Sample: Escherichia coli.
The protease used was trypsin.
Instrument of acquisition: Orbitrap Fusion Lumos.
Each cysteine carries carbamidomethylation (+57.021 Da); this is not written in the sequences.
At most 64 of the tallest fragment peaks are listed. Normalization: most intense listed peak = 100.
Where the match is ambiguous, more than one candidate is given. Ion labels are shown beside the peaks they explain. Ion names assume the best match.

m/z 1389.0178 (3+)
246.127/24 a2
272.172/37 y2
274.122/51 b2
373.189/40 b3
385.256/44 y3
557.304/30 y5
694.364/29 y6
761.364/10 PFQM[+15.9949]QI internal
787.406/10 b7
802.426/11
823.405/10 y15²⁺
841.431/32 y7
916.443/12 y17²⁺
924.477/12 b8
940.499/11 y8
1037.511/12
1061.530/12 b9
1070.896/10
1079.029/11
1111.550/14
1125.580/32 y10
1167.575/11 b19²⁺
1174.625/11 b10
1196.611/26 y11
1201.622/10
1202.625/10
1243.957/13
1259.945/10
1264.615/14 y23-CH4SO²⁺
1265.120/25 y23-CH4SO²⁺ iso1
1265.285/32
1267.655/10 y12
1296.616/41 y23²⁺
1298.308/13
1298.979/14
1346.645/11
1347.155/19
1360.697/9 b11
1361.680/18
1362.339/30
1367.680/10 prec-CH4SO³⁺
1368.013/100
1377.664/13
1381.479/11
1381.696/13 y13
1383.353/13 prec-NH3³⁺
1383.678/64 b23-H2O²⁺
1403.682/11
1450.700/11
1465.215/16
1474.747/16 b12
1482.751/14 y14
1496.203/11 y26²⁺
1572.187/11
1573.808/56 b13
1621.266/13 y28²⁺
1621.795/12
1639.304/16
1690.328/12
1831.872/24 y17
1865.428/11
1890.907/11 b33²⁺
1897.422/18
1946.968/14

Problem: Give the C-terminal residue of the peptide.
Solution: R = arginine.

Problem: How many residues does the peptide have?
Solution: 36 residues.

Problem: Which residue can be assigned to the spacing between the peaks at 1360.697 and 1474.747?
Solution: The match is asparagine (N): gap 114.050, residue mass 114.043.

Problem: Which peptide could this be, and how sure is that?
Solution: CLVPFGLHHIWNVPFQM[+15.9949]QIGEYTNAAGQVFHGDIPR (confidence 99%)

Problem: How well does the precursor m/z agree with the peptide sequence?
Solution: The expected m/z is 1389.0156, making the error +1.6 ppm.